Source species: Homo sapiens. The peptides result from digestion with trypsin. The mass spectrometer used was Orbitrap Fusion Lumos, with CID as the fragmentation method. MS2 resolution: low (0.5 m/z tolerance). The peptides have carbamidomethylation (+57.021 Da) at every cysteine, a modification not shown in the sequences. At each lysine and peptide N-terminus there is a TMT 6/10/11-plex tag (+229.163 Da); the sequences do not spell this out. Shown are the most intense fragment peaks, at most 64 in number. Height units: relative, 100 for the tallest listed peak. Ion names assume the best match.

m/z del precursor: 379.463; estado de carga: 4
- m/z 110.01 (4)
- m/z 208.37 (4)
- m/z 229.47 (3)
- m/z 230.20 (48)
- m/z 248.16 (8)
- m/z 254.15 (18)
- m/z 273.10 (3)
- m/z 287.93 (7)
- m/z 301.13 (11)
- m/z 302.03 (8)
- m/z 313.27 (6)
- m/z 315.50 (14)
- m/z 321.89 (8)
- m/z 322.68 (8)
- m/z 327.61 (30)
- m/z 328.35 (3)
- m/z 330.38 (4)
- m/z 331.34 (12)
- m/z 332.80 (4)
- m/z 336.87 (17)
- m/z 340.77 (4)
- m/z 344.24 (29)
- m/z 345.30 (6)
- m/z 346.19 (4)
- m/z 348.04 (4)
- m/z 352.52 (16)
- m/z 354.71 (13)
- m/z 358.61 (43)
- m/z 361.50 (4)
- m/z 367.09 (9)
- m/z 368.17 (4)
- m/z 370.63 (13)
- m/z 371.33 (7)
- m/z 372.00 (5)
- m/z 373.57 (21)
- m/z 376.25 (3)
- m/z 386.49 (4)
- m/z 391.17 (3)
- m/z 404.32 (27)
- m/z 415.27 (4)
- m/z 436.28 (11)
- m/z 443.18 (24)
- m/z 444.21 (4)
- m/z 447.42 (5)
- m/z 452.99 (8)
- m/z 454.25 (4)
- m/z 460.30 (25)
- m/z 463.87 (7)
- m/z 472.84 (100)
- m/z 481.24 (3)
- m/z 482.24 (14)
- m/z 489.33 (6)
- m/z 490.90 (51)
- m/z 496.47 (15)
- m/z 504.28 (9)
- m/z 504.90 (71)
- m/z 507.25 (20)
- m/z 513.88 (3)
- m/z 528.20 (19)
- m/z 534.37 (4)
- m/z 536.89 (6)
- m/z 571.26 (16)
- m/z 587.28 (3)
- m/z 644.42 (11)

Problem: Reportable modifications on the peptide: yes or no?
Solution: No, there is none to report.

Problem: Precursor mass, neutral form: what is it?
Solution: From (m/z − 1.00728) × 4 we get 1513.823 Da.

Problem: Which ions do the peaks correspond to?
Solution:
m/z 110.01: Imm-H
m/z 254.15: y(2)^2
m/z 344.24: b(1)
m/z 354.71: b(4)^2
m/z 358.61: y(6)^3
m/z 376.25: y(1)
m/z 404.32: y(4)^2
m/z 415.27: a(2)
m/z 436.28: b(5)^2
m/z 443.18: b(2)
m/z 444.21: b(2) isotope
m/z 472.84: y(5)^2
m/z 504.90: b(6)^2
m/z 507.25: y(2)
m/z 536.89: y(6)^2
m/z 571.26: b(3)
m/z 644.42: y(3)

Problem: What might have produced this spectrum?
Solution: NVQHYHMK
ID confidence: almost certain, 99%

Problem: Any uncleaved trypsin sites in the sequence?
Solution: None.